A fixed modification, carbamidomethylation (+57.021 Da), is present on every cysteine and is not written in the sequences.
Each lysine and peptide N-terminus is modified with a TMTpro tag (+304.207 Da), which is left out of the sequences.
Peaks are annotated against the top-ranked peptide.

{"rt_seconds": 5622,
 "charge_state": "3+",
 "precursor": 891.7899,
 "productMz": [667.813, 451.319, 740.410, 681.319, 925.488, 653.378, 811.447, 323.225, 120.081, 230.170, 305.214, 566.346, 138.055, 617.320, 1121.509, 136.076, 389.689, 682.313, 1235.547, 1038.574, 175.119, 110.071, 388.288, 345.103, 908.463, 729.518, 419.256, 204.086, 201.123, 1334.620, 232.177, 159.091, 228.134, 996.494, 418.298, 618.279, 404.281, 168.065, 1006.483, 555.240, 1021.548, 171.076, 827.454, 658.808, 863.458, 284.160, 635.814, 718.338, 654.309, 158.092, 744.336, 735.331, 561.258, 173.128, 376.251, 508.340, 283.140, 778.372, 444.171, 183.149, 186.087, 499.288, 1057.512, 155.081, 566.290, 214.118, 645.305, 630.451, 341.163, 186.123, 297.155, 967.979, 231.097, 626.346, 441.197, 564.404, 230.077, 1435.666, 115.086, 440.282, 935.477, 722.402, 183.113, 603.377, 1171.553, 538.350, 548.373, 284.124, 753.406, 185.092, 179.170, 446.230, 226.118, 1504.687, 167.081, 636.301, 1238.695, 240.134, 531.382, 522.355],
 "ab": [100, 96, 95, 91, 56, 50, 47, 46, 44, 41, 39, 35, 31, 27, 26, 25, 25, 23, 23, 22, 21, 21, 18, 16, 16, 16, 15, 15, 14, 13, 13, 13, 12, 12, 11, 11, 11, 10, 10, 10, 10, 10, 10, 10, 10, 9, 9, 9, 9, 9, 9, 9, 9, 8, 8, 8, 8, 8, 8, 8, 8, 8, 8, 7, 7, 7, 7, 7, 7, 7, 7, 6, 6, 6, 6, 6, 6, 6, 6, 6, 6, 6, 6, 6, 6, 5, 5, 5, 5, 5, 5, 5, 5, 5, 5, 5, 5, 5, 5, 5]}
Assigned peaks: 451.32 [y1]; 566.35 [y2]; 653.38 [y3]; 740.41 [y4]; 811.45 [y5]; 925.49 [y6]; 1038.57 [y7]; 1238.70 [y9]; 419.26 [b1]; 566.29 [b2]; 681.32 [b3]; 778.37 [b4]; 1006.48 [b6]; 1121.51 [b7]; 1235.55 [b8]; 1334.62 [b9]; 1435.67 [b10]; 722.40 [y4-H2O]; 908.46 [y6-NH3]; 1021.55 [y7-NH3]; 617.32 [b3-CH4SO]; 827.45 [b5-CH4SO]; 1057.51 [b7-CH4SO]; 1171.55 [b8-CH4SO]; 1504.69 [b11-H2O]; 345.10 [int N[Deamidated]DN]; 441.20 [int DPLN[Deamidated]]; 444.17 [int N[Deamidated]DNV]; 555.24 [int PLN[Deamidated]DN]; 654.31 [int PLN[Deamidated]DNV]; 305.21 [cleaved tag]
Peptide matches: {"NM[Oxidation]DPLN[Deamidated]DNVTSLLNASSDK": "high"}
Precursor error: +0.7 ppm
Bonds covered: 16 of 18
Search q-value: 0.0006
Organism: Homo sapiens

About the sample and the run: The specimen is from Homo sapiens. Proteins were cut into peptides with trypsin. Mass spectrometer Orbitrap Exploris 480, fragmentation HCD.